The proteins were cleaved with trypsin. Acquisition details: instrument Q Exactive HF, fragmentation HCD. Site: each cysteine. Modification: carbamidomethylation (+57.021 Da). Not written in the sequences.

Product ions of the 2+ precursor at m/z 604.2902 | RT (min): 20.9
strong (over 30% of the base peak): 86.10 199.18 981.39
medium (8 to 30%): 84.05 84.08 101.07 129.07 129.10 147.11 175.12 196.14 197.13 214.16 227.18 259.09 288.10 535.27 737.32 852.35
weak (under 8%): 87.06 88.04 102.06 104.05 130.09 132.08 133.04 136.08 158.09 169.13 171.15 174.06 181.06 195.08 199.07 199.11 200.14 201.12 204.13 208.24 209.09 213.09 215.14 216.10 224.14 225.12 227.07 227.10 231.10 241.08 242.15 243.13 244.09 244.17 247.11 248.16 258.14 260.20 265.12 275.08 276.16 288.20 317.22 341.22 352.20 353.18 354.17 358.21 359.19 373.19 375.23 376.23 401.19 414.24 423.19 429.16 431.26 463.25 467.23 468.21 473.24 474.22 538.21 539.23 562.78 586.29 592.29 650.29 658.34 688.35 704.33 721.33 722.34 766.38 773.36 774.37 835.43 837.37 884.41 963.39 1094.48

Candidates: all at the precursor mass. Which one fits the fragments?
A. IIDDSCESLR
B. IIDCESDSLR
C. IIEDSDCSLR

C
b and y ions matched in the spectrum: 6 for A, 6 for B and 10 for C.

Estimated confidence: 0.99
Annotation:
y1: 175.12
y2: 288.20
y3: 375.23
y4: 535.27
y5: 650.29
y6: 737.32
y7: 852.35
y8: 981.39
y9: 1094.48
b2: 227.18
y1-17: 158.09
y3-17: 358.21
y8-18: 963.39
y9-17^2: 539.23
a2: 199.18
SL internal: 201.12
IE-28 internal: 215.14
IE-18 internal: 225.12
IE internal: 243.13
imm. E-18: 84.05
imm. L/I: 86.10
imm. D: 88.04
imm. E: 102.06
imm. C(cam): 133.04